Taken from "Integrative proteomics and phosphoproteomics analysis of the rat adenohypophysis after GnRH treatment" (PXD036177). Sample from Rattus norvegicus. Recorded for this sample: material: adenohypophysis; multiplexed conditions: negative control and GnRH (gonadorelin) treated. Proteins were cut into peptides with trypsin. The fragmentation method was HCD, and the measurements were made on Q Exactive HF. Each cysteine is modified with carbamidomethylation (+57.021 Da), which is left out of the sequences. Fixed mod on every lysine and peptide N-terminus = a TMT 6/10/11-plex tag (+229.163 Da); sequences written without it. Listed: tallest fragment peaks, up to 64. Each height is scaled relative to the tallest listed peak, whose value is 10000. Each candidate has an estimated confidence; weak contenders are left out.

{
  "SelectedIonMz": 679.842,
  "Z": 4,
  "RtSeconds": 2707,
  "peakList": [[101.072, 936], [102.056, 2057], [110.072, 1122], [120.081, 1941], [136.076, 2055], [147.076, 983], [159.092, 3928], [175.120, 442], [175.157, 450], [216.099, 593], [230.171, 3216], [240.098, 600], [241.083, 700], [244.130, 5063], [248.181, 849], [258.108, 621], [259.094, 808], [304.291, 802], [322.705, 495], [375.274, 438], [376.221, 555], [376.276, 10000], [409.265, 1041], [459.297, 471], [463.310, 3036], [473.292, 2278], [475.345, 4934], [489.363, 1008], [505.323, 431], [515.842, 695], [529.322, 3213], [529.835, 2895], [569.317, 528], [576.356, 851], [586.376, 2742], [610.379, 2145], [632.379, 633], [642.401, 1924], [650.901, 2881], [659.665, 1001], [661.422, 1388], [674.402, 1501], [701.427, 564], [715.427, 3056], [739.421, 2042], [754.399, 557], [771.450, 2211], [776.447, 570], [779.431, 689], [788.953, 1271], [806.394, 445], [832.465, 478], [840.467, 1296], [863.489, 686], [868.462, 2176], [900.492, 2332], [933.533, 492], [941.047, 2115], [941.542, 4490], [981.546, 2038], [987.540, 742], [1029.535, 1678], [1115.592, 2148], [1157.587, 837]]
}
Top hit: VAELEEEQSQGSSSYSDWVK, near certain
Modifications: only the fixed ones
Elemental formula: C112[13C]8H184N26[15N]2O43
Matched intensity: 40%
Backbone bonds with an ion: 11 of 19
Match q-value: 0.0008
Precursor neutral mass: 2715.339 Da
Matched peaks: 101.072 -> imm. Q | 102.056 -> imm. E | 136.076 -> imm. Y | 159.092 -> imm. W | 230.171 -> cleaved tag | 322.705 -> y3-17^2 | 376.276 -> y1 | 475.345 -> y2 | 529.322 -> b3 | 642.401 -> b4 | 661.422 -> y3 | 771.450 -> b5 | 776.447 -> y4 | 863.489 -> y5 | 900.492 -> b6 | 1029.535 -> b7 | 1157.587 -> b8
Likely also present: TKEQILEEFSK, charge 3, m/z 680.41; its peaks: 463.310 -> y2 | 610.379 -> y3 | 739.421 -> y4 | 868.462 -> y5 | 981.546 -> y6